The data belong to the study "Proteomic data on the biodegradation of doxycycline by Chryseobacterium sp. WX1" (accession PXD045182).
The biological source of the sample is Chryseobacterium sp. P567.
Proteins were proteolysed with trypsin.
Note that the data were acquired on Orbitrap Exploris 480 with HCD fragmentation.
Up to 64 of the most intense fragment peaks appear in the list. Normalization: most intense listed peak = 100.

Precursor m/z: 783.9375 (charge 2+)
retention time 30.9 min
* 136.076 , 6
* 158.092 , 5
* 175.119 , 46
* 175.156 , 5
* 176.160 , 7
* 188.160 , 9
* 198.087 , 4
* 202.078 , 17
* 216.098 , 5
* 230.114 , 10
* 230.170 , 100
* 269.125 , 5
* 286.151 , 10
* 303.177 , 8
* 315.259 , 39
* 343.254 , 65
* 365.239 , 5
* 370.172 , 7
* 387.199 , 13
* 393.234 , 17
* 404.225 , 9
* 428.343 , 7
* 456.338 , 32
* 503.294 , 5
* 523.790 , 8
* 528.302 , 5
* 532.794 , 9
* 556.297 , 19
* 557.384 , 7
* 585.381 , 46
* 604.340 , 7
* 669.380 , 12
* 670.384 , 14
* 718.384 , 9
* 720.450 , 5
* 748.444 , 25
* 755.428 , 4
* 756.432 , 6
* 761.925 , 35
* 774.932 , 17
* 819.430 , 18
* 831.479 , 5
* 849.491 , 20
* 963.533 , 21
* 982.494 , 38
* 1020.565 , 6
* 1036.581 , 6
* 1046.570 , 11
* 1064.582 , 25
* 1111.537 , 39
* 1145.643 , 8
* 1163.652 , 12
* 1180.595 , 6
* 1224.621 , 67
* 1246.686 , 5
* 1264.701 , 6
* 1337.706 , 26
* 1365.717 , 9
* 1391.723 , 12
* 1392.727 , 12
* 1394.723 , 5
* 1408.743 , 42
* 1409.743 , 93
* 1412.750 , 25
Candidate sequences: {"[TMT6plex]-LLEYTNTVTQR": 0.99}
Calculated monoisotopic mass: 1565.8616 Da
Precursor error: -0.7 ppm
Intensity explained: 64%
Cleavages seen: 10 of 10
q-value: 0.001
Precursor neutral mass: 1565.860 Da
Stretches of unproven order: none
Assignments: 136.08 imm(Y); 158.09 y1-17; 175.12 y1; 198.09 TN-18 internal; 216.10 TN internal; 230.11 TQ internal; 230.17 whole tag; 286.15 y2-17; 303.18 y2; 315.26 a1; 343.25 b1; 387.20 y3-17; 404.23 y3; 428.34 a2; 456.34 b2; 503.29 y4; 557.38 a3; 585.38 b3; 604.34 y5; 718.38 y6; 720.45 a4; 748.44 b4; 774.93 precursor-18^2; 819.43 y7; 831.48 b5-18; 849.49 b5; 963.53 b6; 982.49 y8; 1036.58 a7; 1046.57 b7-18; 1064.58 b7; 1111.54 y9; 1145.64 b8-18; 1163.65 b8; 1224.62 y10; 1246.69 b9-18; 1264.70 b9